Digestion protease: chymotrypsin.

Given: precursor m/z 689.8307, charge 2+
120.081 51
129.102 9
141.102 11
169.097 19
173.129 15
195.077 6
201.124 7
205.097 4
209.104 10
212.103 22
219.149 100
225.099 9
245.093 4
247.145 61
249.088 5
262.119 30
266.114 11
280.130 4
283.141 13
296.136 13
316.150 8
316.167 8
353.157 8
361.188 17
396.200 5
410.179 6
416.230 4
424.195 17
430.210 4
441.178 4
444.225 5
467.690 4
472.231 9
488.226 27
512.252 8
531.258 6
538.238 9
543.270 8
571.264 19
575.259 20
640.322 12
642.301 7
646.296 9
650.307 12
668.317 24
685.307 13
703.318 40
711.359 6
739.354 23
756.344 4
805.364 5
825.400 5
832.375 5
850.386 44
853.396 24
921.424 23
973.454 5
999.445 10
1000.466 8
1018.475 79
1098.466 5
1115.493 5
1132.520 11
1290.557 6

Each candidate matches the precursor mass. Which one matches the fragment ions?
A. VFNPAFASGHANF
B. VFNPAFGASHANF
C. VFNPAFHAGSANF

Option B, VFNPAFGASHANF.

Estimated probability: 99%
Peak assignments: a2 at 219.149; y10 at 1018.475; b2 at 247.145; immonium F at 120.081; y8 at 850.386; y7 at 703.318; y2-H2O at 262.119; y4 at 488.226; y9 at 921.424; internal-NP at 212.103; y5 at 575.259; internal-PA at 169.097; b3 at 361.188; y7-H2O at 685.307; internal-NPA at 283.141; internal-ASH at 296.136; y11 at 1132.520; internal-PA-CO at 141.102; internal-HA at 209.104; internal-SH at 225.099; y6 at 646.296; internal-PAF at 316.167; internal-GASH at 353.157; y10-H2O at 1000.466; b5-NH3 at 512.252; internal-PAFGAS at 531.258; internal-SHAN at 410.179; y8-H2O at 832.375; internal-PAFGA at 444.225; y11-NH3 at 1115.493; y2 at 280.130; internal-FNPA at 430.210; internal-FG at 205.097